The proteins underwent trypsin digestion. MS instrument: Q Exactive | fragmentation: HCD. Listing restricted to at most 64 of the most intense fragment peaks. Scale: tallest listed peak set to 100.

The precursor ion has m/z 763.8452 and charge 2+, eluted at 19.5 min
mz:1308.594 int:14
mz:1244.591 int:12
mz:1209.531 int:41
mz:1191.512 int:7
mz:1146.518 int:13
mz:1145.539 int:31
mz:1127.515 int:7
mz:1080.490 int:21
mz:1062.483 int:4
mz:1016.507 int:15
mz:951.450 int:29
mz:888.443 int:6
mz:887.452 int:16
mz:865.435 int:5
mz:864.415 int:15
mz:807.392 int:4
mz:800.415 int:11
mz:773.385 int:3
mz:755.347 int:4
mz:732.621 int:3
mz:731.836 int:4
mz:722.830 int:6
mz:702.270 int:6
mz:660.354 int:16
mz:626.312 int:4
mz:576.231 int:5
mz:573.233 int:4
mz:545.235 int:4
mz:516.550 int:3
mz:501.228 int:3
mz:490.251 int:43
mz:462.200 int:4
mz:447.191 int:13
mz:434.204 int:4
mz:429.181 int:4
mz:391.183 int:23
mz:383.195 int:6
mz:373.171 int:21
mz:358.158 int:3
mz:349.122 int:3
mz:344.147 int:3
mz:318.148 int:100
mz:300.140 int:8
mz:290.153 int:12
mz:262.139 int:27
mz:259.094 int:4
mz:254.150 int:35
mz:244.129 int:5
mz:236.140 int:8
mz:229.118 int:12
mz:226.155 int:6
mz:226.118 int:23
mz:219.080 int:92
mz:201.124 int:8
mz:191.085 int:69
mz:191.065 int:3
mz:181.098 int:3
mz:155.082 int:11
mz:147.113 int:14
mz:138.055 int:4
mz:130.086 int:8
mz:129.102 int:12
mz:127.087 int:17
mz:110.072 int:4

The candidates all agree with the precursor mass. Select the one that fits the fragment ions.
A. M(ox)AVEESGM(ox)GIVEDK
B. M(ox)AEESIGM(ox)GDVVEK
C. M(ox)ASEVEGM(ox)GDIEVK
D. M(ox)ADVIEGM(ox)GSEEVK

Option A: M(ox)AVEESGM(ox)GIVEDK.

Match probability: 0.99
Matched peaks: 129.10 [y1-18]; 130.09 [y1-17]; 147.11 [y1]; 155.08 [b2-64]; 191.09 [a2]; 201.12 [internal VE-28]; 219.08 [b2]; 229.12 [internal VE]; 244.13 [y2-18]; 254.15 [b3-64]; 259.09 [internal EE]; 262.14 [y2]; 290.15 [a3]; 300.14 [b3-18]; 318.15 [b3]; 344.15 [internal VED]; 358.16 [internal VEE]; 373.17 [y3-18]; 383.20 [b4-64]; 391.18 [y3]; 429.18 [b4-18]; 447.19 [b4]; 490.25 [y4]; 576.23 [b5]; 660.35 [y6]; 702.27 [b7-18]; 731.84 [precursor-64(2+)]; 800.42 [y8-64]; 807.39 [y7]; 864.42 [y8]; 887.45 [y9-64]; 951.45 [y9]; 1062.48 [y10-18]; 1080.49 [y10]; 1145.54 [y11-64]; 1191.51 [y11-18]; 1209.53 [y11]; 1308.59 [y12]